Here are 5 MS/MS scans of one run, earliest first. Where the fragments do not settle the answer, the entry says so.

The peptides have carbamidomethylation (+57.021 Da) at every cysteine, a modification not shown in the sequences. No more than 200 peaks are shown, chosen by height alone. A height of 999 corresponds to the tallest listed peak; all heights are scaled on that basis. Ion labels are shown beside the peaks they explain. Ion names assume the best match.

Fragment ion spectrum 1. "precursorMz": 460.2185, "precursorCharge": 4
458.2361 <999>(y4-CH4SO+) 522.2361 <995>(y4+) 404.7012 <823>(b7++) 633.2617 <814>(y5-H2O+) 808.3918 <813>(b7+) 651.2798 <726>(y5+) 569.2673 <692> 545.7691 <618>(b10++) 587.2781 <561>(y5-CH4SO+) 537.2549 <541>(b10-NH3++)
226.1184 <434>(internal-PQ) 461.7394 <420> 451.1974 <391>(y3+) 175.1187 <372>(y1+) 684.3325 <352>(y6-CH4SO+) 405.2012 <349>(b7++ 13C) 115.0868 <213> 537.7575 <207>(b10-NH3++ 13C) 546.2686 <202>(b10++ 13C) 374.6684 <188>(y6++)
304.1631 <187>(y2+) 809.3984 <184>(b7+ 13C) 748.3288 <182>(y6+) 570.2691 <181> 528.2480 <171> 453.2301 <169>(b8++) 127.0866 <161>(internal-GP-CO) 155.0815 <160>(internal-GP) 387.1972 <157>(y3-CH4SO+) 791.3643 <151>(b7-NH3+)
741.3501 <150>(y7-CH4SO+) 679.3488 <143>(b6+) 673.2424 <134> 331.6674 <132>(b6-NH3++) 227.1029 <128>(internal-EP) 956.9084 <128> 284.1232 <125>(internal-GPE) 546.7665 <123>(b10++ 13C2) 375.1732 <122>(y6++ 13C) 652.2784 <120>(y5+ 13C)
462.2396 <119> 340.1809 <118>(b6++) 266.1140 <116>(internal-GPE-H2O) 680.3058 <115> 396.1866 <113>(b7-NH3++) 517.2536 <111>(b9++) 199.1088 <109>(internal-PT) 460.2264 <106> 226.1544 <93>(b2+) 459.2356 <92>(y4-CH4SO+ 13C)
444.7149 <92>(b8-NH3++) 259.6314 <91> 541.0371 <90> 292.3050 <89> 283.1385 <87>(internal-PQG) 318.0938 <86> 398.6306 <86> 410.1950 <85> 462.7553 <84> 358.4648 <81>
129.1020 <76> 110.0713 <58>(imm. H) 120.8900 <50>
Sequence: KPTHSQEPQGPEAM[+15.9949]ER (prob. 99%)
Elemental formula: C75H120N24O28S | Order taken from the database: K1-P2, T3-Q6

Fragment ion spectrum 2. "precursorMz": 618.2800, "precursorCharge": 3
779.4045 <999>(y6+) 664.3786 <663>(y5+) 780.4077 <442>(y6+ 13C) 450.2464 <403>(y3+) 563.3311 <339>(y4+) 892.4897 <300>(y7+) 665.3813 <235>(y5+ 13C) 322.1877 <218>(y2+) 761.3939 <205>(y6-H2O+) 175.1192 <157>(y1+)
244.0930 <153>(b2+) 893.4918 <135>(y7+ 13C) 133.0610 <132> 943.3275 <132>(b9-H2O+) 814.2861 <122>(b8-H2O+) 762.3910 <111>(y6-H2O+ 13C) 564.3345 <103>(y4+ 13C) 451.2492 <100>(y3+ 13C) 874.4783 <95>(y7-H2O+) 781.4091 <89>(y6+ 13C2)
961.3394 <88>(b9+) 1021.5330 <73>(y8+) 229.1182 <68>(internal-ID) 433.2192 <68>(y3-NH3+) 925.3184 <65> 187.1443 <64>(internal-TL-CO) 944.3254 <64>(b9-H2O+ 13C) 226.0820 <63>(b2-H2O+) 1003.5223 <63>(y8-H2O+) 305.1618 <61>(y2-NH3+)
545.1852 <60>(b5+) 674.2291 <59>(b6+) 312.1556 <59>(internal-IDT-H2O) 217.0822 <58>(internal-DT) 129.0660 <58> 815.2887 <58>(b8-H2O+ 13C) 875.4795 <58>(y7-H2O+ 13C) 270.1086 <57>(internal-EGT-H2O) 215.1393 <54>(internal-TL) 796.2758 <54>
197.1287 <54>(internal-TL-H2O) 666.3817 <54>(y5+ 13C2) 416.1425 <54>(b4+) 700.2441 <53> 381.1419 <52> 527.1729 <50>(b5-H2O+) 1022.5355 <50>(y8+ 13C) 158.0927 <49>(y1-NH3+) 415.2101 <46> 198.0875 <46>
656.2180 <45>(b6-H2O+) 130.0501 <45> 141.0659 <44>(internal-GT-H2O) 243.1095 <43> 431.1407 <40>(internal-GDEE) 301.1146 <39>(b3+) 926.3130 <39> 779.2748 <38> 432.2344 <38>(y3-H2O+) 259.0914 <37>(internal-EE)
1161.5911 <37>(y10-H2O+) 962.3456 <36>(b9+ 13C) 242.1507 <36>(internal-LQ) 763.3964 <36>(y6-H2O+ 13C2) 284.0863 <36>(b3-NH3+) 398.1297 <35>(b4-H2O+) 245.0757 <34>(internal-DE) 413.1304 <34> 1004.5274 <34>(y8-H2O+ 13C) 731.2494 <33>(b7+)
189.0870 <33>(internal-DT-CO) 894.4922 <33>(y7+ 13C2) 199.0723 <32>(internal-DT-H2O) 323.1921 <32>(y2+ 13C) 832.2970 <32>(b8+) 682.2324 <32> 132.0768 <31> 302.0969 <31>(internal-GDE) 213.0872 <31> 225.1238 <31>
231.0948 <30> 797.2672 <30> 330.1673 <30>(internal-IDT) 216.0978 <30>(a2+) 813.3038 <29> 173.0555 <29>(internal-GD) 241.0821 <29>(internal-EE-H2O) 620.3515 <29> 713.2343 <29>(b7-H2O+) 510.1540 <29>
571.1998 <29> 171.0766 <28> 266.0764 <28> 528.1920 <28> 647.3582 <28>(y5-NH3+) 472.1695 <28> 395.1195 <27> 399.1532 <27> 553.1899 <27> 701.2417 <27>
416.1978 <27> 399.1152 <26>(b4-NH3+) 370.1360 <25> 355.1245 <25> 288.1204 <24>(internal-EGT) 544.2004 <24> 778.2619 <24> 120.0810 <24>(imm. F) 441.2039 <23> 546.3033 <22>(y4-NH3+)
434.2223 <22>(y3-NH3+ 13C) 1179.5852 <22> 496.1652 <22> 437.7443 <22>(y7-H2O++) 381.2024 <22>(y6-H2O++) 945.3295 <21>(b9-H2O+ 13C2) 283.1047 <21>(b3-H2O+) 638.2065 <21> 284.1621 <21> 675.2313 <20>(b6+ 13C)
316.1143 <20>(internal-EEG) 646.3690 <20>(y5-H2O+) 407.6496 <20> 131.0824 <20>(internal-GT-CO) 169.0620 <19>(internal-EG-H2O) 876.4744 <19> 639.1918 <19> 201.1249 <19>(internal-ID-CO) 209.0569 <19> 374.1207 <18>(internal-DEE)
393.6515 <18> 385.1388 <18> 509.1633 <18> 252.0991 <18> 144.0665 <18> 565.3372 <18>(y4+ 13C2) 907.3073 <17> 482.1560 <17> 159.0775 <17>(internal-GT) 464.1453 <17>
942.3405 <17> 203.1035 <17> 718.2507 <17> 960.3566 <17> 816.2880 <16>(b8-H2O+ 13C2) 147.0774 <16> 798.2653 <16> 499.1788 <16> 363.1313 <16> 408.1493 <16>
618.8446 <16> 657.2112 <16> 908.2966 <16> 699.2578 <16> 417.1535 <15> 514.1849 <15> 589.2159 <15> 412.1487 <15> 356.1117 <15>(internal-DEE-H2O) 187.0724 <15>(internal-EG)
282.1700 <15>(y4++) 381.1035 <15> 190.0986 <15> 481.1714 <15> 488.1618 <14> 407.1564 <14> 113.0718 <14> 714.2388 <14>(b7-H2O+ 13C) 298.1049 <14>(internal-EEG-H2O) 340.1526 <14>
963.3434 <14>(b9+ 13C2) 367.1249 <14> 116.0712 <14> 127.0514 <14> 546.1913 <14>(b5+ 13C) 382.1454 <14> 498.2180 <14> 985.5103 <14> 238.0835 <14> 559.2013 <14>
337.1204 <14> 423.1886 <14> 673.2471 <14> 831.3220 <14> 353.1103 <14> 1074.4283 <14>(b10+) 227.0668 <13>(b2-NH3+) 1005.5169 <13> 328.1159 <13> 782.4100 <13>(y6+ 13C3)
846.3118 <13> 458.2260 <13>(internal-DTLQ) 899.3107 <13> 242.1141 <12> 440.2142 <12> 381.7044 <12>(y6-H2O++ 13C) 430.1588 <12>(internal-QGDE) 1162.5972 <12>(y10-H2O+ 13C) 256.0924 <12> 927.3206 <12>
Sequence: N[+0.9840]QGDEEGTEIDTLQFR (prob. 95%)
Elemental formula: C76H117N21O33 | Order taken from the database: N1-Q2

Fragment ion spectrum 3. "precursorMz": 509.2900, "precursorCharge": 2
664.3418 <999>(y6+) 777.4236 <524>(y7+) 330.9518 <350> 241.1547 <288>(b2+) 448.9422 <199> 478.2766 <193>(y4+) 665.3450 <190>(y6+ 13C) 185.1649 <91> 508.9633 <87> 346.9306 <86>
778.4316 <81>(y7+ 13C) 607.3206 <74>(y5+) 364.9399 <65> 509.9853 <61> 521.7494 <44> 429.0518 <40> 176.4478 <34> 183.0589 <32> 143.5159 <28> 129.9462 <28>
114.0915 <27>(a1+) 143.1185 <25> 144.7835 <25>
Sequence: [+42.0106]-VVLGEFGVR (prob. 99%)
Elemental formula: C47H76N12O13 | Order taken from the database: V1-V2, F6-R9

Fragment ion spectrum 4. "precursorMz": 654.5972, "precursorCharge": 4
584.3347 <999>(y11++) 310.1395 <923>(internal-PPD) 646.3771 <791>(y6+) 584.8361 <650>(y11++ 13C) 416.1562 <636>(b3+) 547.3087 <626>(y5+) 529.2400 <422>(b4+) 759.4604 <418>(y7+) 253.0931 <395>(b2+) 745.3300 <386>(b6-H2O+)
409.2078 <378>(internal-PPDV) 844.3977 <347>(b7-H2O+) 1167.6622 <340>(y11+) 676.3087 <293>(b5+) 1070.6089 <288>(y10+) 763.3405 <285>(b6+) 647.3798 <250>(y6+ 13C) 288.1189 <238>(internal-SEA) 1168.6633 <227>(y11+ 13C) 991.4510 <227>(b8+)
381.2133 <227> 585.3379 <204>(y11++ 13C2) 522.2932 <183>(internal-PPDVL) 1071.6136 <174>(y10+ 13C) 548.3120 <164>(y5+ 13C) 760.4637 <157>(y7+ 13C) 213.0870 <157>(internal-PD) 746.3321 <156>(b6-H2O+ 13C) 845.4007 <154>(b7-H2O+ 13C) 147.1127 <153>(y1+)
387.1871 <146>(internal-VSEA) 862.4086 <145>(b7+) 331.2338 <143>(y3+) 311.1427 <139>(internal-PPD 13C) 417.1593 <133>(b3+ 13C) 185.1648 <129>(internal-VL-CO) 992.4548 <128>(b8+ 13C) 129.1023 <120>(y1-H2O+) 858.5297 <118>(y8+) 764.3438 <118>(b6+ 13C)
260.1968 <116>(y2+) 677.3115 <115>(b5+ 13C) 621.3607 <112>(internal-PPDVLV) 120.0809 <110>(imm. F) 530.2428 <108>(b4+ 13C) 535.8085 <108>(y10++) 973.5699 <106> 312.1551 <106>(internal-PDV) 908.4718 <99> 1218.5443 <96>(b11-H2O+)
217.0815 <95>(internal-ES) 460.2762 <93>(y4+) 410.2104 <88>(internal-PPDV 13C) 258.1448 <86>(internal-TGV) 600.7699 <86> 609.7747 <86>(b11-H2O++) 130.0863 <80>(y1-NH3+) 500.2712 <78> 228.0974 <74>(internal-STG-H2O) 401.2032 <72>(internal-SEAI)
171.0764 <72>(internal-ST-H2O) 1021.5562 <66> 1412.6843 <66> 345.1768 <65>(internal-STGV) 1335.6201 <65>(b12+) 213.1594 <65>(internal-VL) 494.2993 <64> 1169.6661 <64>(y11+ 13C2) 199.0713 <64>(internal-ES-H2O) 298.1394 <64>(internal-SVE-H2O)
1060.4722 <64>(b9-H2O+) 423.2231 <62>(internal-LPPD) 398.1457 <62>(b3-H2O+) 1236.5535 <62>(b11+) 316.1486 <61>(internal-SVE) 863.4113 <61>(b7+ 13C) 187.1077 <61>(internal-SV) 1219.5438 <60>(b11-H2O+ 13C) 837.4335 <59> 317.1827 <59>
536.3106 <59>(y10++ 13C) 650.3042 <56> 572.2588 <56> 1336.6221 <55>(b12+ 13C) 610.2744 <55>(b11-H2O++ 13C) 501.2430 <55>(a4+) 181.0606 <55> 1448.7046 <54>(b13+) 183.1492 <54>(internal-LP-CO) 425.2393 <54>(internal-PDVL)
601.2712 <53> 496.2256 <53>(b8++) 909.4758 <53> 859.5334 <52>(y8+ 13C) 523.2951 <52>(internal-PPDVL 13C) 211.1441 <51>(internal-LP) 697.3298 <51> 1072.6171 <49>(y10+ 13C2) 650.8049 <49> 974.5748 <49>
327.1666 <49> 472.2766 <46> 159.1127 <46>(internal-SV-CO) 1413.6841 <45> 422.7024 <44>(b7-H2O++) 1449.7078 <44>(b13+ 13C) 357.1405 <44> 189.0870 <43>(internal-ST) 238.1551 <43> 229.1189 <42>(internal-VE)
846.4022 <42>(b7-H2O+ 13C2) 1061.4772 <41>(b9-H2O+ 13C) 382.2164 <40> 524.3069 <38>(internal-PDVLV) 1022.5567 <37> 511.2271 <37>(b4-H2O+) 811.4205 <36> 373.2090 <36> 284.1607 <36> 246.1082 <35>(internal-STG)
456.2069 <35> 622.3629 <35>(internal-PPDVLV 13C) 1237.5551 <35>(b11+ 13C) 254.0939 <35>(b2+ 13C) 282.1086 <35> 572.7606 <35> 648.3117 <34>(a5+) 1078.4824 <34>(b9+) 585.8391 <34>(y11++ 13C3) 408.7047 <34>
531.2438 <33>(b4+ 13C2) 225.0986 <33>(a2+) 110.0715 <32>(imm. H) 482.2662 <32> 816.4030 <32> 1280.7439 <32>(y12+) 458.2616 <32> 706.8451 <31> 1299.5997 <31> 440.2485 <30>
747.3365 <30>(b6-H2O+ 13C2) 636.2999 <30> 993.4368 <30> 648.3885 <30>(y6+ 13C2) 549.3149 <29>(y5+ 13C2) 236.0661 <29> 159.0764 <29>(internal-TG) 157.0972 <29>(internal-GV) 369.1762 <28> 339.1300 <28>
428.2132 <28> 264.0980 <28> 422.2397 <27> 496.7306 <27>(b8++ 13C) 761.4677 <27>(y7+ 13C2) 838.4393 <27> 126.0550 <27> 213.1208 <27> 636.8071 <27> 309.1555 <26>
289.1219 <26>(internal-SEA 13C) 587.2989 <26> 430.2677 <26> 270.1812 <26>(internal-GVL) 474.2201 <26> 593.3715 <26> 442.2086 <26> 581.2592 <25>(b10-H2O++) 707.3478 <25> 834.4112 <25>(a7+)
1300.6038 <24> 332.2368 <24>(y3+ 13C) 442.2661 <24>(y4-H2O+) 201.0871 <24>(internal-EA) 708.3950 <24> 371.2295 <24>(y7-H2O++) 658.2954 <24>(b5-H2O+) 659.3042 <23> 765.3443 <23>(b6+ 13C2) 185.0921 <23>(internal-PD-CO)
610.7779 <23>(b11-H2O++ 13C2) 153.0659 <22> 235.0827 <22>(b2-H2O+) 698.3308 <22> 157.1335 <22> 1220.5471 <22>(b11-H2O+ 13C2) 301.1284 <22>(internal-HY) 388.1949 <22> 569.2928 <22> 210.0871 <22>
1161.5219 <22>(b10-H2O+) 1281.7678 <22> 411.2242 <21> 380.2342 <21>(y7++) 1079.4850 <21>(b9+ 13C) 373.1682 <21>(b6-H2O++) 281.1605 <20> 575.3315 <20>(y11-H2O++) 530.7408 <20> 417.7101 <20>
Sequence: DHYIFSVESTGVLPPDVLVSEAIK (prob. 99%)
Elemental formula: C120H187N27O38 | Order taken from the database: D1-H2, T10-G11, P15-D16

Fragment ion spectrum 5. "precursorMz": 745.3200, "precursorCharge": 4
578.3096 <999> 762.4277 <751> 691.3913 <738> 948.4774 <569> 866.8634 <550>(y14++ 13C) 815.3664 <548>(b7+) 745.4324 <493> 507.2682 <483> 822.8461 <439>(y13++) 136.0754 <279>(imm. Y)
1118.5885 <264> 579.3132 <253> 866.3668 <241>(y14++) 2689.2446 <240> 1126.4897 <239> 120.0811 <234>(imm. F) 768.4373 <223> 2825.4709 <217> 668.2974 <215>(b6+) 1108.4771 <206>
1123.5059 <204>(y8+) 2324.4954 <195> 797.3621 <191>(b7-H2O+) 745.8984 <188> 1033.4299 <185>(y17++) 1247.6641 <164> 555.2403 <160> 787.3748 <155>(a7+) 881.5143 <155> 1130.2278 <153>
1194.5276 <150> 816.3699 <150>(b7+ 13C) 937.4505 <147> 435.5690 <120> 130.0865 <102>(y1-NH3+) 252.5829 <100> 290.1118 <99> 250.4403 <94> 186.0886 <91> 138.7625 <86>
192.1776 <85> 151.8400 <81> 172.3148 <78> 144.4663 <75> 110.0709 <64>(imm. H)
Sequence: NVHTTDFPGNYSGYDDAWDQDRFEK at M+1 (prob. 50%) or NVHTTDFPGN[+0.9840]YSGYDDAWDQDRFEK (prob. 40%)
The extra dalton could be deamidation or an isotope peak.

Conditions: Source species: Homo sapiens. Protease: trypsin. Peptide fragmentation: HCD.